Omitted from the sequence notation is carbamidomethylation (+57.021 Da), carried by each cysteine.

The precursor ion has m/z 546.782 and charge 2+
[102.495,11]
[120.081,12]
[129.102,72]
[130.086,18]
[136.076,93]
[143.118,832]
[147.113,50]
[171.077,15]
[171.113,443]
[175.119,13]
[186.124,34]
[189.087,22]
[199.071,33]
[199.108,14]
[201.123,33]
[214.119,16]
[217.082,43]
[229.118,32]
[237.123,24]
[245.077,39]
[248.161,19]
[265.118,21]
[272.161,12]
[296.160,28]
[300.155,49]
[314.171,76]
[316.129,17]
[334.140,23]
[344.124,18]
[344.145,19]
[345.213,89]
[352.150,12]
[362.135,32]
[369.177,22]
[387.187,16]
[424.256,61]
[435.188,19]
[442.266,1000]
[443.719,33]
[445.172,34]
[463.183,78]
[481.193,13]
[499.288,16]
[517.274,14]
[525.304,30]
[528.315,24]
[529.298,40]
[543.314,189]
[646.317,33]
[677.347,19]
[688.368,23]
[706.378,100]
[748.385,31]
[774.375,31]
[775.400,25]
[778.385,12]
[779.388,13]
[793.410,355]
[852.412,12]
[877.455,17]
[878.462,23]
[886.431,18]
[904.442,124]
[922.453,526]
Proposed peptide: AVESYTPPTK
Match confidence: high
Mods: none | Chemical formula: C49H77N11O17 | Theoretical neutral mass: 1091.5499 Da | Matched intensity: 85% | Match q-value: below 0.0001 | Species: Sulfurospirillum multivorans | Neutral mass: 1091.549 Da | Residues whose order the peaks leave open: A1-V2
Identified fragments:
442.266 → y4
143.118 → a2
922.453 → y8
171.113 → b2
793.410 → y7
543.314 → y5
904.442 → y8-H2O
706.378 → y6
136.076 → Y immonium
345.213 → y3
129.102 → y1-H2O
424.256 → y4-H2O
147.113 → y1
300.155 → b3
217.082 → ES internal
199.071 → ES-H2O internal
201.123 → VE-CO internal
229.118 → VE internal
525.304 → y5-H2O
296.160 → TPP internal
775.400 → y7-H2O
237.123 → YT-CO internal
688.368 → y6-H2O
334.140 → SYT-H2O internal
369.177 → b4-H2O
189.087 → ES-CO internal
265.118 → YT internal
248.161 → y2
130.086 → y1-NH3
387.187 → b4
199.108 → TP internal
481.193 → ESYT internal
352.150 → SYT internal
272.161 → y5^2

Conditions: Species listed for the study: Sulfurospirillum multivorans and Sulfurospirillum cavolei NBRC 109482. Proteomics of Sulfurospirillum multivorans and Sulfurospirillum cavolei to study fermentative hydrogen production. Cells were grown on pyruvate alone (fermentation) or pyruvate with fumarate as electron acceptor (respiration), and their proteomes were compared to identify the hydrogenase and enzymes involved in fermentation. Peptides were generated by digestion with trypsin. The instrument in this experiment was Orbitrap Fusion; ions were fragmented by HCD.